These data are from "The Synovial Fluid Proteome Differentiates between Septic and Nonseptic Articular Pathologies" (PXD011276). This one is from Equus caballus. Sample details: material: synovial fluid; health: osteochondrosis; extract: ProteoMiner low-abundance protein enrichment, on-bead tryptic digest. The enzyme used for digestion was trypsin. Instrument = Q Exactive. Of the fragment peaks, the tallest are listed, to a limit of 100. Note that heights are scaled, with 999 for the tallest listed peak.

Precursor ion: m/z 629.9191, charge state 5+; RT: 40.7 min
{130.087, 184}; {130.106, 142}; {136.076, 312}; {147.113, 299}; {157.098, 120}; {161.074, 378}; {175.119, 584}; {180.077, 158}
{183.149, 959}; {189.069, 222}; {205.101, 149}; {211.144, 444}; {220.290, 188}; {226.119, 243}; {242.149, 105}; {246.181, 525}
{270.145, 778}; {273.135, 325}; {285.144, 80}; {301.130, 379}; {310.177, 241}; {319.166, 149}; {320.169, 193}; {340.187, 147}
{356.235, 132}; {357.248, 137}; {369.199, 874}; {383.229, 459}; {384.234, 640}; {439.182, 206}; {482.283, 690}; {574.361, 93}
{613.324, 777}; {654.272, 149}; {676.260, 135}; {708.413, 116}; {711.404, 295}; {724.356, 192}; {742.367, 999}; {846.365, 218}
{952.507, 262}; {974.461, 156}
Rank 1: GMEDKDGLKPIIDKPPEDSQPLEMLGHR
Estimated confidence: 0.90
Other candidates: none
Chemical formula: C135H221N37O45S2; Calculated monoisotopic mass: 3144.5584 Da; Precursor error: +0.2 ppm; Bond coverage: 10 of 27; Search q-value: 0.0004; Source protein: Inter-alpha-trypsin inhibitor heavy chain H1 (ITIH1, A0A9L0S1S1); Observed mass: 3144.559 Da; Residues the ladder does not order: G1-M2, E3-D6, G7-L8, P10-Q20, P21-L22, G26-H27
Interpreted peaks: 175.119 (y1), 369.199 (y3), 482.283 (y4), 613.324 (y5), 742.367 (y6), 952.507 (y8), 189.069 (b2), 676.260 (b6), 846.365 (b8), 974.461 (b9), 724.356 (y6-H2O), 161.074 (a2), 340.187 (internal PLE), 439.182 (internal PPED), 654.272 (internal PPEDSQ)